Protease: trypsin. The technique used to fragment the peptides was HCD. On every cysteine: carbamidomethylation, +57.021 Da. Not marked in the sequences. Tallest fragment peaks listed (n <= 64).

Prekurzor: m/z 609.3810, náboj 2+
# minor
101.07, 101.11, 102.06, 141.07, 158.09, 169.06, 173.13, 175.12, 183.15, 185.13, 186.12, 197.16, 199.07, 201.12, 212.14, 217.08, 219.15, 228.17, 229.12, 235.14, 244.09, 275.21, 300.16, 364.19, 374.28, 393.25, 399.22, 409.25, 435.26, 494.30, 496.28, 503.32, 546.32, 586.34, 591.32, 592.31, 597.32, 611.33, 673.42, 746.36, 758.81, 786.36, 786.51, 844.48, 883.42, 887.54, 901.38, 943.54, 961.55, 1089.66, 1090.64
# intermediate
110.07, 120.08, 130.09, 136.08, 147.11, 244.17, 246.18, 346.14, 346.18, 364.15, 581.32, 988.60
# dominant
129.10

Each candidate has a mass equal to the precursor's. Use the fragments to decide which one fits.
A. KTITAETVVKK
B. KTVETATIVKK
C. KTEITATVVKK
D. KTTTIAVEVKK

Best fit: D
b and y ions that find a matching peak: 7 for A, 7 for B, 7 for C and 10 for D.

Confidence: very strong
Peak assignments: 101.11 a1 | 102.06 imm(E) | 129.10 y1-18 | 130.09 y1-17 | 147.11 y1 | 212.14 b2-18 | 275.21 y2 | 374.28 y3 | 503.32 y4 | 673.42 y6 | 786.51 y7 | 844.48 b8 | 943.54 b9 | 988.60 y9 | 1089.66 y10